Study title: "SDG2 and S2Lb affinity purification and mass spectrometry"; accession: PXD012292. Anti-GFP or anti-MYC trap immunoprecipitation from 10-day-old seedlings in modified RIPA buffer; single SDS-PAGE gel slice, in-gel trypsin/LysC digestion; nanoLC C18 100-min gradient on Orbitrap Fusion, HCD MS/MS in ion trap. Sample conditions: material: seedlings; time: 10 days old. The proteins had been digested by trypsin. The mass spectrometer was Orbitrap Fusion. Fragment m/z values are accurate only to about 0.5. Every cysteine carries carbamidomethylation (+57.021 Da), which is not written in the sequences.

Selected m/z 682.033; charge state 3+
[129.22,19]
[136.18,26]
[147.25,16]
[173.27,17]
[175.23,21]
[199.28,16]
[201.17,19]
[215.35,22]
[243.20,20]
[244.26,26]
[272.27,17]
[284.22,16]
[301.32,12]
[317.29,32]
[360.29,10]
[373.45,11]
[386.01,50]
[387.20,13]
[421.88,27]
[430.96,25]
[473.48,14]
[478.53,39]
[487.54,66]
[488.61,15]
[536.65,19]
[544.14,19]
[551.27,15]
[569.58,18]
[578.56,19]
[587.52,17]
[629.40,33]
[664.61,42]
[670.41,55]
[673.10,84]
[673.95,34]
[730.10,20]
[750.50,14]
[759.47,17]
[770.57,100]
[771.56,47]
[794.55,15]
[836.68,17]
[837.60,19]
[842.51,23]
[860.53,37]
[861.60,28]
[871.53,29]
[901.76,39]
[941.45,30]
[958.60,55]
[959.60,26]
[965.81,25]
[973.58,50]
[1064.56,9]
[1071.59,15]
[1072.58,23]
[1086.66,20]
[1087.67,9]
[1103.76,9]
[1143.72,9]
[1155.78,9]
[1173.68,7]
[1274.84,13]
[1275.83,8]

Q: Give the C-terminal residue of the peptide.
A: K, lysine.

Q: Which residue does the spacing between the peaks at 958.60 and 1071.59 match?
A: That is a gap of 112.99, so it matches leucine or isoleucine (L/I) (residue mass 113.08).

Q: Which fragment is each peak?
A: 129.22 y1-18; 147.25 y1; 244.26 y4^2; 386.01 y6^2; 430.96 b8^2; 478.53 b9-18^2; 487.54 b9^2; 536.65 y9^2; 544.14 b10^2; 578.56 b11-18^2; 587.52 b11^2; 759.47 b7; 770.57 y6; 771.56 y6 13C; 842.51 b8-18; 860.53 b8; 871.53 y7; 958.60 y8; 959.60 y8 13C; 973.58 b9; 1071.59 y9; 1086.66 b10; 1087.67 b10 13C; 1173.68 b11; 1274.84 b12; 1275.83 b12 13C

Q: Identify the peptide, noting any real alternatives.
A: IRDSSAETLLSTPWPSRK [0.99]

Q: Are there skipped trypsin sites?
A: 2 missed: after R2 and R17.

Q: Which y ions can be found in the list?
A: y1, y4, y6, y7, y8 and y9.

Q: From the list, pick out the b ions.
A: b7, b8, b9, b10, b11 and b12.